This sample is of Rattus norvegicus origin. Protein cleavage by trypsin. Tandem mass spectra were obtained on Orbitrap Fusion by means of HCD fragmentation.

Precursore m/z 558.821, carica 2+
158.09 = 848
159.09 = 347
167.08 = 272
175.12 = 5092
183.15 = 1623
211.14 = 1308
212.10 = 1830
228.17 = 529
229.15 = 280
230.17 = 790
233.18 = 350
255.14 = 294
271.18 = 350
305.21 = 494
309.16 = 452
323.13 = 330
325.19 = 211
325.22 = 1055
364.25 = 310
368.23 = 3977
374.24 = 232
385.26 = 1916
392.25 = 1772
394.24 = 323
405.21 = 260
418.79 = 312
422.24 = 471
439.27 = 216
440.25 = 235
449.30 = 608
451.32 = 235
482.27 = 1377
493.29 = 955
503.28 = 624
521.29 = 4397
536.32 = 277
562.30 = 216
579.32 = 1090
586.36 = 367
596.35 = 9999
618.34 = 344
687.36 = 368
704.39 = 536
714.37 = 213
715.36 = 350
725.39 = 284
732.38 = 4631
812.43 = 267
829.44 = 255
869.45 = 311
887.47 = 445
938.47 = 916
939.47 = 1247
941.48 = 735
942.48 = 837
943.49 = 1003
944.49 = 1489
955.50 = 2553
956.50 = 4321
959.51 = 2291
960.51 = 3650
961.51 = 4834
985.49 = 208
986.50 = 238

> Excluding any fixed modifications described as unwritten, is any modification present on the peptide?
Yes, a TMTpro tag on the N-terminus.

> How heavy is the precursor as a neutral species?
Neutral mass: 1115.627 Da; formula: (m/z − 1.00728) × 2.

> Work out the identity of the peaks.
y1 at 175.12, y3 at 385.26, y5 at 596.35, y6 at 725.39, b1 at 392.25, b2 at 521.29, b3 at 618.34, b4 at 732.38, b5 at 829.44, y1-NH3 at 158.09, y2-NH3 at 271.18, y3-NH3 at 368.23, y4-NH3 at 482.27, y5-NH3 at 579.32, b2-H2O at 503.28, b4-H2O at 714.37, b4-NH3 at 715.36, a1 at 364.25, a2 at 493.29, a4 at 704.39, internal PL-CO at 183.15, internal PL at 211.14, internal PN at 212.10, internal PNP at 309.16, internal NPL at 325.19, internal PNPL at 422.24, tag ion at 305.21

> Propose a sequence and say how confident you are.
(+304.21)-SEPNPLR
Confidence: near certain, 99%

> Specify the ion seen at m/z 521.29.
That peak, m/z 521.29, is b2: the first 2 residues (SE), charge 1+.

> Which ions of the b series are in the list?
b1, b2, b3, b4 and b5.

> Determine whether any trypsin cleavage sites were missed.
None.